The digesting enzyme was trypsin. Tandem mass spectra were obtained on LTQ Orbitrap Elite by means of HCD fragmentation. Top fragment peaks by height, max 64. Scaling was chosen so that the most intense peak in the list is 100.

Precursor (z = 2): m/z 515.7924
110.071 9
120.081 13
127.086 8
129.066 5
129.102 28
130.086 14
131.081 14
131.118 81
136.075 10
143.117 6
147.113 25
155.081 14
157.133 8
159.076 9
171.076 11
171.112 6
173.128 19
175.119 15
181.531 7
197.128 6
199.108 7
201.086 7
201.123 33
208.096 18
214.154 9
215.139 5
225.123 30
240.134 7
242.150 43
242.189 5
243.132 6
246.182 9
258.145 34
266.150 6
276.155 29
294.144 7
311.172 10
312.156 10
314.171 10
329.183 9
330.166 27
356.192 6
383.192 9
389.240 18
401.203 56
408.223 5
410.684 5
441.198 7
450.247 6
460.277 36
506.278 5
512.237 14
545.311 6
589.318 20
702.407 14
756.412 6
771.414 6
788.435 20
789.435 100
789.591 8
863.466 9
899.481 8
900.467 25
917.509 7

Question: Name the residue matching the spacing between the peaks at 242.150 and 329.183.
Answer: With a residue mass of 87.032, serine (S) matches the gap of 87.033.

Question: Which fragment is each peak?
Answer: 789.435 is y7+, 401.203 is SLEA internal, 242.150 is b2+, 460.277 is y4+, 258.145 is y2-H2O+, 201.123 is SL internal, 225.123 is b2-NH3+, 276.155 is y2+, 129.102 is y1-H2O+, 330.166 is SLE internal, 147.113 is y1+, 900.467 is y8-NH3+, 589.318 is y5+, 173.128 is SL-CO internal, 389.240 is y3+, 702.407 is y6+, 130.086 is y1-NH3+, 314.171 is LEA internal, 312.156 is b3-NH3+, 311.172 is b3-H2O+, 214.154 is a2+, 329.183 is b3+, 899.481 is y8-H2O+, 201.086 is EA internal, 243.132 is LE internal, 450.247 is y8-H2O++, 215.139 is LE-CO internal

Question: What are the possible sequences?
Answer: LQSLEAIEK (confident)

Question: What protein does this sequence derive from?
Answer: Filamin A-interacting protein 1-like (Filip1l, Q6P6L0), residues 590 to 598.

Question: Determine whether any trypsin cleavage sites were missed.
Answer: It has none.

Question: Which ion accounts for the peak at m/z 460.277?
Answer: m/z 460.277 represents y4+, namely the last 4 residues (AIEK), charge 1+.